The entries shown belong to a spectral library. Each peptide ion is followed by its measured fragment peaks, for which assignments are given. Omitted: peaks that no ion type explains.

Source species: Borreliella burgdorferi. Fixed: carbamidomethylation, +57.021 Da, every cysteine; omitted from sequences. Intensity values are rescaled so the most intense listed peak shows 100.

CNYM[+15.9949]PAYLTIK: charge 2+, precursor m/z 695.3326
129.103, 47 <y1-H2O>
130.087, 16 <y1-NH3>
133.043, 25 <a1>
136.076, 18 <imm Y>
147.113, 25 <y1>
169.098, 7 <int PA>
187.144, 6 <int LT-CO>
215.140, 4 <int LT>
242.187, 4 <y2-H2O>
247.086, 2 <a2>
250.119, 2 <int NY-CO>
257.071, 2 <b2-H2O>
258.055, 14 <b2-NH3>
260.198, 14 <y2>
275.082, 55 <b2>
278.115, 3 <int NY>
311.107, 3 <int YM[+15.9949]>
332.162, 20 <int PAY>
360.193, 3 <int YLT-H2O>
361.246, 16 <y3>
378.203, 2 <int YLT>
403.246, 2 <y7^2+>
410.151, 10 <a3>
420.134, 3 <b3-H2O>
421.119, 16 <b3-NH3>
425.150, 2 <int NYM[+15.9949]>
438.146, 44 <b3>
445.246, 12 <int PAYL>
474.330, 14 <y4>
479.197, 4 <int YM[+15.9949]PA>
546.294, 13 <int PAYLT>
568.155, 6 <b4-NH3>
585.181, 8 <b4>
637.394, 11 <y5>
659.379, 4 <int PAYLTI>
663.333, 8 <precursor-CH4SO^2+>
686.822, 2 <precursor-NH3^2+>
689.272, 2 <b6-CH4SO>
708.431, 6 <y6>
787.474, 6 <y7-H2O>
805.484, 100 <y7>
888.521, 18 <y8-CH4SO>
952.519, 14 <y8>
965.424, 2 <b8-CH4SO>
1051.583, 15 <y9-CH4SO>
1066.471, 4 <b9-CH4SO>
1115.582, 11 <y9>
1179.553, 3 <b10-CH4SO>
Reliability: 0.99